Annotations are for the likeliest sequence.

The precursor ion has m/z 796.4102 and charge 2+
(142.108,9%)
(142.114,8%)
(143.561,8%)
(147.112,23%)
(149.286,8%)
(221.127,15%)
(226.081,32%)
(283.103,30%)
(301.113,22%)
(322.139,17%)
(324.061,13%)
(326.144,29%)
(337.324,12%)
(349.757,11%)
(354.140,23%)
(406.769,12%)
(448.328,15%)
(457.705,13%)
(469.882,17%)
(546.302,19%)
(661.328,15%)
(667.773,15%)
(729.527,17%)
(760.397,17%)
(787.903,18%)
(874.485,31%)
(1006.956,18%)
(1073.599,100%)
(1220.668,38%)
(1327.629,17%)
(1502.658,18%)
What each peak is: 147.112 y1 | 546.302 y4 | 661.328 y5 | 760.397 y6 | 1073.599 y9 | 1220.668 y10 | 301.113 b3 | 226.081 b2-H2O | 283.103 b3-H2O | 354.140 b4-H2O | 787.903 p-NH3++
Rank 1: ENGAFTVLVDHYVK, probability 0.99
Molecular formula: C73H110N18O22
Theoretical neutral mass: 1590.8042 Da
Precursor mass error: +1.0 ppm
Intensity explained: 53%
Organism: Mus musculus
Precursor neutral mass: 1590.806 Da
Residues whose order the peaks leave open: E1-G3, T6-L8, H11-V13

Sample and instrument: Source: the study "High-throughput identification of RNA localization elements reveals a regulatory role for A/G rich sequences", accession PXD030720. Sample origin: Mus musculus. Sample details: material: RNA pull-down eluate from differentiated neuronal cell lysate; extract: desthiobiotinylated RNA affinity purification. Digestion: trypsin. The measurements were made on Q Exactive HF. The software merged each recognised isotope cluster into one peak at charge 1.